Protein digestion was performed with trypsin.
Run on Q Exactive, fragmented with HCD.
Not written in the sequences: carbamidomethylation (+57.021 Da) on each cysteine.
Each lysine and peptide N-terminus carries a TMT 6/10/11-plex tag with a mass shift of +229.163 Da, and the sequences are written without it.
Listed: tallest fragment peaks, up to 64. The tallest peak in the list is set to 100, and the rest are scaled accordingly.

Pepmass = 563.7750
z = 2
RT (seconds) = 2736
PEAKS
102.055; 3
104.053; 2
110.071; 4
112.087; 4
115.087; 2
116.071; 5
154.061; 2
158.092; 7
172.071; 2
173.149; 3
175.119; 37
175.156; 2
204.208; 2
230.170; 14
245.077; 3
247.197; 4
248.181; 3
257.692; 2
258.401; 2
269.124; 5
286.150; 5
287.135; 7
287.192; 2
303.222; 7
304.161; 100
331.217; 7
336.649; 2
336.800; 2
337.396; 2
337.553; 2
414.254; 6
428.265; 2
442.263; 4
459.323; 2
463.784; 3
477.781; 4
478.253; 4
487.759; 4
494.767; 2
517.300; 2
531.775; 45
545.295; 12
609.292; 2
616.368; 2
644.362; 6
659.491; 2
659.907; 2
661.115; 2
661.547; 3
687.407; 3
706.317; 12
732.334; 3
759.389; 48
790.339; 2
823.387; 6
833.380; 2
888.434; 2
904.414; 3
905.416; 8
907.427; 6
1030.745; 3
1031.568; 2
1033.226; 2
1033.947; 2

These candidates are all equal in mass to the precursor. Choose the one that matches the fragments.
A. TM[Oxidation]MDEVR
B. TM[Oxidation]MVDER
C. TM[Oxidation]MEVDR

B - TM[Oxidation]MVDER.

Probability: 90%
Alternatives: TMM[Oxidation]VDER (5%)
Interpreted peaks, taking the likeliest candidate:
m/z 102.055: imm(E)
m/z 104.053: imm(M)
m/z 112.087: imm(R-17)
m/z 158.092: y1-17
m/z 175.119: y1
m/z 230.170: tag ion
m/z 245.077: internal DE
m/z 286.150: y2-18
m/z 287.135: y2-17
m/z 303.222: a1
m/z 304.161: y2
m/z 331.217: b1
m/z 414.254: b2-64
m/z 478.253: b2
m/z 531.775: p-64^2+
m/z 545.295: b3-64
m/z 609.292: b3
m/z 644.362: b4-64
m/z 732.334: y6-64
m/z 759.389: b5-64
m/z 823.387: b5
m/z 888.434: b6-64